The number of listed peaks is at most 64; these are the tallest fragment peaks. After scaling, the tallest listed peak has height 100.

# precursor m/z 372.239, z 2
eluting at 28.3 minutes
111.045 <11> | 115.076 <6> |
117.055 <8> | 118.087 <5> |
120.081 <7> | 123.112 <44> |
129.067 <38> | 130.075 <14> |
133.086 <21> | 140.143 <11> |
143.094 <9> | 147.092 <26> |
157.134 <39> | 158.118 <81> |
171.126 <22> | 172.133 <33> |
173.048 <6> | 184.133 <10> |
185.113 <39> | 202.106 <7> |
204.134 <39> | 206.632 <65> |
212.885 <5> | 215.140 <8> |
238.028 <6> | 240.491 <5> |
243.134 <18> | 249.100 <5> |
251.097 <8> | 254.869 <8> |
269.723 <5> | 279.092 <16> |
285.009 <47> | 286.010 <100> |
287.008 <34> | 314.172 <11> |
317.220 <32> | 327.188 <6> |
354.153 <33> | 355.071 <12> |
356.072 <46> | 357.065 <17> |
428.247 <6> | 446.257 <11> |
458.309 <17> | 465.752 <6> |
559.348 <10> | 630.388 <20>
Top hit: IAIEIGK
Chance of being right: 99%
Alternatives: -
Modified residues: none
Chemical formula: C34H62N8O10
Monoisotopic mass: 742.4589 Da
Explained intensity: 15%
Bond coverage: 5 of 6
Source protein: Serine--tRNA ligase (serS, Q8U1K2)
Protein's organism: Pyrococcus furiosus
Neutral mass: 742.463 Da
Residues whose order the peaks leave open: G6-K7
Assigned peaks: 157.134 is a2; 204.134 is y2; 317.220 is y3; 428.247 is y4-H2O; 446.257 is y4; 559.348 is y5; 630.388 is y6

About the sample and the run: The specimen is from Pyrococcus furiosus. Conditions of this sample: strain: HisOnly; material: His-tag affinity eluate from cell lysate; genotype: plasmid expressing 6xHis-tag only; treatment: pulldown bait: His-tag only (control); time: 12 hours growth; medium: half-strength SME with yeast extract, peptone, pyruvate; setting: 95 °C, anaerobic. Enzyme: trypsin. Measurements were performed with Q Exactive HF as the instrument.